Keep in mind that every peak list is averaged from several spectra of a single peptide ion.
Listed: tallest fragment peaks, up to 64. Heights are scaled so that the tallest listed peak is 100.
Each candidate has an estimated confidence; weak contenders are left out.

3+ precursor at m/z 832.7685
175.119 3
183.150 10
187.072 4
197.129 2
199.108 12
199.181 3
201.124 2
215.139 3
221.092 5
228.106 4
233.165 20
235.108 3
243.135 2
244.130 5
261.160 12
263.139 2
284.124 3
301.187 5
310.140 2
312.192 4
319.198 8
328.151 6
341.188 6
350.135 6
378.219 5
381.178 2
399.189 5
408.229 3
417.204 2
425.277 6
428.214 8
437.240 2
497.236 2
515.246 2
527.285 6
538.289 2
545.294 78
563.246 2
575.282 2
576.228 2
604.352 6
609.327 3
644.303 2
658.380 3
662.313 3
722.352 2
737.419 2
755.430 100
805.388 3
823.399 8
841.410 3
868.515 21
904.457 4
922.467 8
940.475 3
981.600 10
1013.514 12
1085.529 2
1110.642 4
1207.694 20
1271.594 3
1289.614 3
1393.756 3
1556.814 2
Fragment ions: 187.072 (int(GE)), 201.124 (y2-NH3), 215.139 (int(EI-CO)), 221.092 (int(YG)), 233.165 (a2), 235.108 (int(FS)), 243.135 (int(EI)), 261.160 (b2), 263.139 (int(VY)), 284.124 (int(GEP)), 301.187 (y3-H2O), 310.140 (int(PET-H2O)), 319.198 (y3), 328.151 (int(PET)), 350.135 (int(YGE)), 378.219 (y7++), 399.189 (int(PETA)), 408.229 (b3), 437.240 (int(PIPE)), 527.285 (y5-H2O), 538.289 (int(PIPET)), 545.294 (y5), 604.352 (y11++), 609.327 (int(PIPETA)), 658.380 (y6), 722.352 (b7-H2O), 737.419 (y7-H2O), 755.430 (y7), 823.399 (b8-H2O), 841.410 (b8), 868.515 (y8), 922.467 (b9-H2O), 940.475 (b9), 981.600 (y9), 1085.529 (b10-H2O), 1110.642 (y10), 1207.694 (y11), 1271.594 (b12-H2O), 1289.614 (b12), 1393.756 (y13), 1556.814 (y14)
Best hit: FIFSSSATVYGEPEIIPIPETAK - 0.99
Modified residues: none | Molecular formula: C117H178N24O36 | Intensity explained: 79% | Stretches of unproven order: F1-I2, S4-T8, G11-E12, P19-E20, T21-K23

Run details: Sample from Escherichia coli. Precursor fragmentation: HCD.